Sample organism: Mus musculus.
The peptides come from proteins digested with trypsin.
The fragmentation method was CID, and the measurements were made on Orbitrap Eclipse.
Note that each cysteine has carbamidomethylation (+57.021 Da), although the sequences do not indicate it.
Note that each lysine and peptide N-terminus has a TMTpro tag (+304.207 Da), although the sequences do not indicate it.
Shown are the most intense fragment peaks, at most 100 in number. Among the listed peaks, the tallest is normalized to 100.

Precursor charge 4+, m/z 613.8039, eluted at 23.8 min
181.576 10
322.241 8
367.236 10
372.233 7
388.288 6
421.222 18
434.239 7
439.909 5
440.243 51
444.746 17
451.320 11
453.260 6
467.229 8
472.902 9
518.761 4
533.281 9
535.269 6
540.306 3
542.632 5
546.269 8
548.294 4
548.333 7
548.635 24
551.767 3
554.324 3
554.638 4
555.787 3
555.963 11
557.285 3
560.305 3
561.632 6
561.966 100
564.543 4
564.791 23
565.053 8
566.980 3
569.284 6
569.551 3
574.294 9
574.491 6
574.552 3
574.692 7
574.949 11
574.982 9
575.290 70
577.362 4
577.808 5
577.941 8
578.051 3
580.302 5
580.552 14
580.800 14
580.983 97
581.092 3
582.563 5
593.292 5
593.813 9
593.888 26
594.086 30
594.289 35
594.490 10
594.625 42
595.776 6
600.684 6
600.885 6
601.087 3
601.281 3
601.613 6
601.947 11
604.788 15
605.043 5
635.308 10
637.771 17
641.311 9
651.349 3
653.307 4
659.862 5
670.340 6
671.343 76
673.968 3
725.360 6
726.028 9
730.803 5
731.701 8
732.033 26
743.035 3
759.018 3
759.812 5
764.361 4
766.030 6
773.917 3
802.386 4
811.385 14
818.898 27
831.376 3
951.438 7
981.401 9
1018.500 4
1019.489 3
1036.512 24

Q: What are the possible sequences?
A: NHDHLDQREGDRGS[+79.9663]K
Reliability: 0.99

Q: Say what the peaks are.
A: y1+ +K (451.320); y9+++ (472.902); y12+++ +HLD (594.625); b3+ +NHD (671.343); b6+ +HLD (1036.512); b6++ (518.761); b9++ +QRE (725.360); b11++ +GD (811.385); b12+++ +R (593.292); y3-H3PO4+ (577.362); y4-H3PO4++ (367.236); y6-H3PO4++ (453.260); y9-H3PO4++ (659.862); y11-H3PO4++ (773.917); b6-H2O+ (1018.500); b6-NH3+ (1019.489); b11-H2O++ (802.386)

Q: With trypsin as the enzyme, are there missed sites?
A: 2, namely after R8 and R12.

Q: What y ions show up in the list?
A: y1, y9 and y12.